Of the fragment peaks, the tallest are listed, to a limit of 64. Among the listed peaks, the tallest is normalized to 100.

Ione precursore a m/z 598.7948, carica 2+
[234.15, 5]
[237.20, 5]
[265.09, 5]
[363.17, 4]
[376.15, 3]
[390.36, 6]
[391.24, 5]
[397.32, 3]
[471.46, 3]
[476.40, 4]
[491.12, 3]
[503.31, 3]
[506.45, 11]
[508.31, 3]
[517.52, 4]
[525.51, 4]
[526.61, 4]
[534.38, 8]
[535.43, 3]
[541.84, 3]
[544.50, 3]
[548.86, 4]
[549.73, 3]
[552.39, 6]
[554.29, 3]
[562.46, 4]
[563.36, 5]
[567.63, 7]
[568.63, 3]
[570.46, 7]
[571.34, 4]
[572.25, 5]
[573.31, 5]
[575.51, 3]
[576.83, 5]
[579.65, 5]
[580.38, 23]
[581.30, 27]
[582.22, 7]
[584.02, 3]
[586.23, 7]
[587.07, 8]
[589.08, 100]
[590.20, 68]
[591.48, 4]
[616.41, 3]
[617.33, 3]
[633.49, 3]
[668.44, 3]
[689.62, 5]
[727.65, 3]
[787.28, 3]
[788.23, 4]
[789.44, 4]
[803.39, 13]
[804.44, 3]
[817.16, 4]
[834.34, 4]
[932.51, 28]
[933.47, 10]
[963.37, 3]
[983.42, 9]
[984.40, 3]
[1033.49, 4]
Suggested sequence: YTENVNLESK (0.99)
Molecular formula: C51H81N13O20
Mass error: +2.5 ppm
Explained intensity: 17%
Bonds covered: 4 of 9
Neutral mass: 1195.575 Da
What each peak is:
- y2, 234.15
- b2, 265.09
- y3, 363.17
- b3-H2O, 376.15
- b4-NH3, 491.12
- y5-H2O, 572.25
- y7, 803.39
- y7 isotope, 804.44
- b7, 834.34
- y8, 932.51
- y8 isotope, 933.47
- b8, 963.37

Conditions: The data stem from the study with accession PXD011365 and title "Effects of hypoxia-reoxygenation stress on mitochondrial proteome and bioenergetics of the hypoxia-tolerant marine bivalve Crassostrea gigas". Taxonomy: Magallana gigas. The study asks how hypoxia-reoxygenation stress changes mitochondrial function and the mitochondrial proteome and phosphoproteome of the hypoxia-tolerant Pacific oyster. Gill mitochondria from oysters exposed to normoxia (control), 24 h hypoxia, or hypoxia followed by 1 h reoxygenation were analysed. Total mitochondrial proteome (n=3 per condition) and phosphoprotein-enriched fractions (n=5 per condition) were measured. Conditions of this sample: material: gill mitochondria. Digestion of the proteins employed trypsin. Fragmentation method: CID. Fragment m/z values are accurate only to about 0.5.